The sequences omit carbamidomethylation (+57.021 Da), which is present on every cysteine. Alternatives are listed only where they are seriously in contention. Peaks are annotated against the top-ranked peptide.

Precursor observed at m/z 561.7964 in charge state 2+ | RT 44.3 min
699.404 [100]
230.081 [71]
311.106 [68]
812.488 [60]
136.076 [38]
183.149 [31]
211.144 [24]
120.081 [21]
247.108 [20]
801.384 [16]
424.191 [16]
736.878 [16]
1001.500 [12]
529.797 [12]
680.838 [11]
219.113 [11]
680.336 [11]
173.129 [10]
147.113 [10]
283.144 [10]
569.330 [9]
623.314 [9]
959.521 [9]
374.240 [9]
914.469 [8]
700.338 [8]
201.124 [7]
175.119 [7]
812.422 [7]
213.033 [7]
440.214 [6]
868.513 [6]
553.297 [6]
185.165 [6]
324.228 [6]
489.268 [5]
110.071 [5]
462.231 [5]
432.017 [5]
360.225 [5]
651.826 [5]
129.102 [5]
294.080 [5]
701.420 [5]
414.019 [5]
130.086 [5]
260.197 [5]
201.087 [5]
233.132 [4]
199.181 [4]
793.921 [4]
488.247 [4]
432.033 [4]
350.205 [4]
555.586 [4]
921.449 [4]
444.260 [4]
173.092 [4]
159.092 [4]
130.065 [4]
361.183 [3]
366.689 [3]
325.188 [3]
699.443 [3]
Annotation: y1 +K 147.11, y2 +L 260.20, y3 +N 374.24, y4 +D 489.27, y6 +PL 699.40, y6^2 350.21, y7 +L 812.49, y8 +M[Oxidation] 959.52, b2 +YM[Oxidation] 311.11, b3 +L 424.19, y1-H2O 129.10, y1-NH3 130.09, b2-CH4SO 247.11, precursor-CH4SO^2 529.80, internal LP-CO 183.15, internal LP 211.14, internal LPL 324.23, internal PLDN 440.21, internal PLDNL 553.30, imm(Y) 136.08
Plausible peptides:
- YM[Oxidation]LPLDNLK (firm)
Mods: oxidation on M2
Calculated monoisotopic mass: 1121.5791 Da
Precursor neutral mass: 1121.578 Da
Residues the ladder does not order: P4-L5

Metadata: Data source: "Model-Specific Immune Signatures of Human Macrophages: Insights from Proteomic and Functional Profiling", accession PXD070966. The sample was obtained from Homo sapiens. Experimental condition: material: PBMC-derived macrophages; treatment: IFN-gamma; dose: 10 ng/mL; time: 48 h; medium: RPMI-1640 with 5% human serum and M-CSF. Protease: trypsin. Spectra from Orbitrap Exploris 480, fragmentation method HCD.